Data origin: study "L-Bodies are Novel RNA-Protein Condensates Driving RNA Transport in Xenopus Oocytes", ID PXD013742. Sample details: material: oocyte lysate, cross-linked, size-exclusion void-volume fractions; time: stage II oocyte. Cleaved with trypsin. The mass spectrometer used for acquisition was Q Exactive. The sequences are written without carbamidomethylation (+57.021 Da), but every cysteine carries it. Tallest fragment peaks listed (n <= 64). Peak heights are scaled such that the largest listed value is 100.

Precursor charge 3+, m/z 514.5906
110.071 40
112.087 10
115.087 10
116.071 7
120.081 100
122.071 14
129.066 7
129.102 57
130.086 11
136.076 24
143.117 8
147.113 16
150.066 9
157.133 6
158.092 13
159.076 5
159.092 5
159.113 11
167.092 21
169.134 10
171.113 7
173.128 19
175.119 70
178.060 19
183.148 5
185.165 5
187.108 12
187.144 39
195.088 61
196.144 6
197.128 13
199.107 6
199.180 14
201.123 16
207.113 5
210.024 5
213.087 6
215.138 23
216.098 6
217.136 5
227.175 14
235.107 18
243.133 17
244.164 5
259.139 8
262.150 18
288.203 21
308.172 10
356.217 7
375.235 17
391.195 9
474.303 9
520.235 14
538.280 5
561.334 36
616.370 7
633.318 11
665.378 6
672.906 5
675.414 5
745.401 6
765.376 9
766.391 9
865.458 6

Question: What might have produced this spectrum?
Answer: TLFSQFGQIEESR [confident]

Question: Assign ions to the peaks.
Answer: y1 +R 175.119; y2 +S 262.150; y3 +E 391.195; y4 +E 520.235; y5 +I 633.318; b2 +TL 215.138; y1-NH3 158.092; b2-H2O 197.128; a2 187.144; R-NH3 immonium 112.087; F immonium 120.081

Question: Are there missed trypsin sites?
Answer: No, none.